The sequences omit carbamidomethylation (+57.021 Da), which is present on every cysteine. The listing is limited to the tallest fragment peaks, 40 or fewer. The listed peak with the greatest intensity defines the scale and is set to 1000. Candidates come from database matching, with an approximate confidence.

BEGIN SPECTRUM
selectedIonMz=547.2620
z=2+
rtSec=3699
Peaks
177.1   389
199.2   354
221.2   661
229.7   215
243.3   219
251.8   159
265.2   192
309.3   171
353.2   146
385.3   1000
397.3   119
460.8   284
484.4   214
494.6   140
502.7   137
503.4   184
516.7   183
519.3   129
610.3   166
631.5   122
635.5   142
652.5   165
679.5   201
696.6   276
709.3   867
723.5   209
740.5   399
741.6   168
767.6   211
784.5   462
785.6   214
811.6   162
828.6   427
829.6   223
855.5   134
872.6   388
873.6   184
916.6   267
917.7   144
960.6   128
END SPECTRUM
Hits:
  (+42.01)-MECFVPLR (confidence 0.99)
Modified residues: acetylation on the N-terminus
Calculated monoisotopic mass: 1092.5096 Da
Share of listed intensity explained: 25%
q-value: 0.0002
Source protein: Trafficking protein particle complex II-specific subunit 65 (TRS65, P32893)
Protein positions: 1-8
Order not shown by the fragments: E2-C3, P6-R8
Peak annotations:
385.3,y3
460.8,y7++
484.4,y4
610.3,b4
631.5,y5
709.3,b5

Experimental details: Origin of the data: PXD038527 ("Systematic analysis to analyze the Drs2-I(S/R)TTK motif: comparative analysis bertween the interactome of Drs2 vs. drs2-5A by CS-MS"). The sample material stems from Saccharomyces cerevisiae. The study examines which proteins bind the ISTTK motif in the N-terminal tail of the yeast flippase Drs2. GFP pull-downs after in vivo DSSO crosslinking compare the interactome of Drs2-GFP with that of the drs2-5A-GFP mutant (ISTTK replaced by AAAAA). Experimental condition: material: cells; treatment: DSSO crosslinking 2.5 mM; extract: GFP-Trap pull-down. The protein sample was treated with trypsin for digestion. For these measurements the instrument was LTQ Orbitrap Velos and fragmentation was done by CID. Fragment m/z values are accurate only to about 0.5.